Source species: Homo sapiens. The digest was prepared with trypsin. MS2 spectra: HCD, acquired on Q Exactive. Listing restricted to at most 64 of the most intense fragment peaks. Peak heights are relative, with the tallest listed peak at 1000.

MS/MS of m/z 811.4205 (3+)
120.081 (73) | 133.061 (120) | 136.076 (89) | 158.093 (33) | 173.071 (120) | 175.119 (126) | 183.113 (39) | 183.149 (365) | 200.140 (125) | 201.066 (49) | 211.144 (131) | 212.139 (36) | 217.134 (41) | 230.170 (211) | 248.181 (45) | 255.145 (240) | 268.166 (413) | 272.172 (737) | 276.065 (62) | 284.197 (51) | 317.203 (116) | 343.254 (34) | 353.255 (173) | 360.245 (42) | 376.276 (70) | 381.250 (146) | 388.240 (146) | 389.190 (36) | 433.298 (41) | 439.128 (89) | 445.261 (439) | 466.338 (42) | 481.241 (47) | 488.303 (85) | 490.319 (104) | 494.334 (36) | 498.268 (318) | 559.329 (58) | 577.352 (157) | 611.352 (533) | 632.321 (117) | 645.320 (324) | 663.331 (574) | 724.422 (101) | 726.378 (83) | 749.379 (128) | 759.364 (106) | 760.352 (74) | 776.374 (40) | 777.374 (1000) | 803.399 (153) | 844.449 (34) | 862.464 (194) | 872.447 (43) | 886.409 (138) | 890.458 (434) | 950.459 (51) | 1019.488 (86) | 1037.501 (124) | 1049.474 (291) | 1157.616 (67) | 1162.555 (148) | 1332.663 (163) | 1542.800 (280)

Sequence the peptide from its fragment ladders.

For precursor m/z 811.4205 and charge 3+: neutral mass 2431.240 Da.

y series, read from the C-terminus, beginning at water plus a proton (19.018):
y1 175.119: +156.101 = R
y2 272.172: +97.053 = P
y4 498.268: +226.096 = a gap (could be E + P, in either order)
y5 611.352: +113.084 = L/I
y6 726.378: +115.026 = D
y7 886.409: +160.031 = C(+57.02)
y8 1049.474: +163.065 = Y
y9 1162.555: +113.081 = L/I
y11 1332.663: +170.108 = a gap (could be A + V, or G + L/I, in either order)
y13 1542.800: +210.137 = a gap (could be L/I + P, in either order)
From the end of the y ladder to the whole peptide (MH+): 889.45 = a stretch of undetermined residues

b ions: N-terminus first, starting mass one proton (1.007):
b1 317.203: +316.196 = S with the terminal +229.16
b2 388.240: +71.037 = A
b3 445.261: +57.021 = G
b? 663.331: +218.070 = a gap (could be A + M(+15.99), or M + S, in either order)
b? 777.374: +114.043 = N
b? 890.458: +113.084 = L/I
b? 1157.616: +267.158 = a stretch of undetermined residues

The complement of y 1332.663 lies 57.02 from b 1157.616: G
The complement of y 1162.555 lies 113.08 from b 1157.616: L/I

Putting the steps together: [TMT6plex]-SAG<gap 218.070>NL<gap 210.137>GLLYC[Carbamidomethyl]DL<gap 226.096>PR. This is not a full sequence. Each L may be isoleucine.

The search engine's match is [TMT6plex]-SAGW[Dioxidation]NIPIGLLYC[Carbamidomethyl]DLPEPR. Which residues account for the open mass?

218.070 Da is W[Dioxidation], whose residues add up to 218.069.
210.137 Da is PI, whose residues add up to 210.137.
226.096 Da is PE, whose residues add up to 226.095.
Calculated mass 2431.241 Da; observed 2431.240 Da.

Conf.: 90%
Ions assigned: 136.08 immonium Y; 158.09 y1-NH3; 175.12 y1; 183.15 internal IP-CO; 211.14 internal IP; 230.17 whole tag; 255.15 y2-NH3; 268.17 internal PIG; 272.17 y2; 276.07 internal C[Carbamidomethyl]D; 284.20 internal IGL; 317.20 b1; 360.25 a2; 381.25 internal IPIG; 388.24 b2; 439.13 internal YC[Carbamidomethyl]D; 445.26 b3; 481.24 y4-NH3; 494.33 internal PIGLL; 498.27 y4; 611.35 y5; 645.32 b4-H2O; 663.33 b4; 726.38 y6; 749.38 a5; 759.36 b5-H2O; 760.35 b5-NH3; 777.37 b5; 862.46 a6; 872.45 b6-H2O; 886.41 y7; 890.46 b6; 1049.47 y8; 1157.62 b9; 1162.56 y9; 1332.66 y11; 1542.80 y13